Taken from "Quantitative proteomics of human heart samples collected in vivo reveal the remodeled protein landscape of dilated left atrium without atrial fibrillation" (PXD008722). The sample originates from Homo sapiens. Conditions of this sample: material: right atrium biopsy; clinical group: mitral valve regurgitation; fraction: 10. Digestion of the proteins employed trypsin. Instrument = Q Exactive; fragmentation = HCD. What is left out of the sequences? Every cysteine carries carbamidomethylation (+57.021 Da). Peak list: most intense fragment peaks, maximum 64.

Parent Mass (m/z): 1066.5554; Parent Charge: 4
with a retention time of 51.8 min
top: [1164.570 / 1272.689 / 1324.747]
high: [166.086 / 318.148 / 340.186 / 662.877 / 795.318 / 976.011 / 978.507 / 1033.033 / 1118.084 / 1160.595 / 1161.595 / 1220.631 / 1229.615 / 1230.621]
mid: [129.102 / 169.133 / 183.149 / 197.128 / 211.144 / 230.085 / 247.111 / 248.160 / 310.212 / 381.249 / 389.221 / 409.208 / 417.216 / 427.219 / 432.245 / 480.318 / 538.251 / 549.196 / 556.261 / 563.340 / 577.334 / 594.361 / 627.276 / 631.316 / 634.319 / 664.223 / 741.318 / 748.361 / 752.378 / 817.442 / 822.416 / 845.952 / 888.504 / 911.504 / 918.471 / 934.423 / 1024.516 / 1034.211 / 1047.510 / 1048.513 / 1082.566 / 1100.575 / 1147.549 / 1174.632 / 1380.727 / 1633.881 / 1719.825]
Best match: VM(+15.99)AVNKYGVGEPLESEPVLAVNPYGPPDPPKNPEVTTITK
Estimated probability: 99%
PTMs: oxidation on M2 | Formula: C192H304N46O61S | Bond coverage: 20 of 39 | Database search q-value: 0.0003 | Order not fixed by the main ion series: V1-M2, N5-Y7, G8-V9, G10-E11, L13-E14, S15-E16, P17-V18, P23-Y24, P26-D28, P29-N32, P33-V35, T36-I38, T39-K40
Annotated peaks: 1324.747 is y12, 1272.689 is y24^2, 1164.570 is b11, 976.011 is y18^2, 340.186 is internal-EPL, 662.877 is y12^2, 1033.033 is y19^2, 1118.084 is y21^2, 318.148 is b3, 978.507 is b9, 247.111 is b2, 817.442 is y15^2, 627.276 is internal-PYGPPD, 1174.632 is y22^2, 381.249 is internal-PVLA, 129.102 is y1-H2O, 1082.566 is y20^2, 211.144 is internal-PL, 556.261 is internal-PLESE, 197.128 is internal-PV, 594.361 is internal-PVLAVN, 169.133 is internal-PV-CO, 183.149 is internal-PL-CO, 310.212 is internal-PVL, 888.504 is y8, 1719.825 is b16, 845.952 is y16^2, 417.216 is b4, 480.318 is internal-PVLAV, 1633.881 is y15, 752.378 is b14^2, 563.340 is y5, 631.316 is b12^2, 427.219 is internal-PLES, 1100.575 is b11-CH4SO, 248.160 is y2, 1380.727 is y26^2, 822.416 is b7, 389.221 is a4, 1024.516 is y19-NH3^2, 1147.549 is b11-NH3